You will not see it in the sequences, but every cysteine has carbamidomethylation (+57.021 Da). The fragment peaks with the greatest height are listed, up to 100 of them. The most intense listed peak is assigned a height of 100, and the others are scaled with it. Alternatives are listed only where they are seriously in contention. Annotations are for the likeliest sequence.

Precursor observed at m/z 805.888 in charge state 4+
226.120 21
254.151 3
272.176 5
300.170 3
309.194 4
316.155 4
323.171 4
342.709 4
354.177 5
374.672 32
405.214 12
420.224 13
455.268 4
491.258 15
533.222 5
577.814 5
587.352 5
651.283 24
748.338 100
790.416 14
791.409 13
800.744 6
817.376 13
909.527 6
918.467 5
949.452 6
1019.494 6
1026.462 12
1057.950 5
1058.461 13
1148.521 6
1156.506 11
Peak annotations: y5 491.258, y6 651.283, y7 748.338, y7²⁺ 374.672, y10 1019.494, y11 1148.521, y20²⁺ 1156.506, b5 587.352, b6²⁺ 342.709, b8 909.527, b8²⁺ 455.268, internal PQ 226.120, internal PPQ 323.171, internal QPQ 354.177, internal PPPQ 420.224
Sequence: LKFTPPPQPQQCMEFDKEATVPCSATGR
ID confidence: highly likely
Chemical formula: C139H218N38O44S3; Theoretical neutral mass: 3219.5151 Da; Cleavages seen: 8 of 27; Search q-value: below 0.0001; From protein: Inactive tyrosine-protein kinase 7 (Ptk7, Q8BKG3); Residues: 494-521; Species: Mus musculus

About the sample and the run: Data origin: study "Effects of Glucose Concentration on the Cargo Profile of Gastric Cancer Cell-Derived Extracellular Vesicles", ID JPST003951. The sample material stems from Mus musculus. Recorded for this sample: strain: GAN-KP gastric cancer cells; material: extracellular vesicles from conditioned medium. Enzyme: trypsin. Mass spectrometer: Q Exactive.